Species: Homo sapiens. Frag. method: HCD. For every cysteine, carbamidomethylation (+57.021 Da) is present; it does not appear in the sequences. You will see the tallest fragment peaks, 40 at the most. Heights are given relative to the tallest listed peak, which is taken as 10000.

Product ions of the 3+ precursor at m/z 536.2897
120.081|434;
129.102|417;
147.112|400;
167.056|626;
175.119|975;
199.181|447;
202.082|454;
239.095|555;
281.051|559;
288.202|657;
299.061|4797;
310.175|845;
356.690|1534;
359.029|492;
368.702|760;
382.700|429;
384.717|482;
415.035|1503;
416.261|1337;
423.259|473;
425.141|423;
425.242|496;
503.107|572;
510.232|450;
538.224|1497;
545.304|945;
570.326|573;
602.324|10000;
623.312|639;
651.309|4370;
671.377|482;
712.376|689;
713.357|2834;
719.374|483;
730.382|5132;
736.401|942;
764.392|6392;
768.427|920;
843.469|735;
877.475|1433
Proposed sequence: GDDHLLLLQGEQLR
Confidence in the match: 0.99
PTMs: none
Formula: C69H115N21O23
Calculated mass: 1605.8475 Da
Precursor mass error: -0.1 ppm
Intensity explained: 71%
Cleavages seen: 10 of 13
Protein match: Kallikrein-10 (KLK10, O43240)
Taxon: Homo sapiens
Precursor neutral mass: 1605.847 Da
Residues whose order the peaks leave open: G1-H4
Assigned peaks:
120.081|434 = none;
129.102|417 = none;
147.112|400 = none;
167.056|626 = none;
175.119|975 = y1;
199.181|447 = none;
202.082|454 = none;
239.095|555 = none;
281.051|559 = none;
288.202|657 = y2;
299.061|4797 = none;
310.175|845 = none;
356.690|1534 = y6-H2O^2+;
359.029|492 = none;
368.702|760 = none;
382.700|429 = b7^2+;
384.717|482 = none;
415.035|1503 = none;
416.261|1337 = y3;
423.259|473 = none;
425.141|423 = b4;
425.242|496 = none;
503.107|572 = none;
510.232|450 = a5;
538.224|1497 = b5;
545.304|945 = y4;
570.326|573 = none;
602.324|10000 = y5;
623.312|639 = a6;
651.309|4370 = b6;
671.377|482 = none;
712.376|689 = y6-H2O;
713.357|2834 = y6-NH3;
719.374|483 = none;
730.382|5132 = y6;
736.401|942 = a7;
764.392|6392 = b7;
768.427|920 = none;
843.469|735 = y7;
877.475|1433 = b8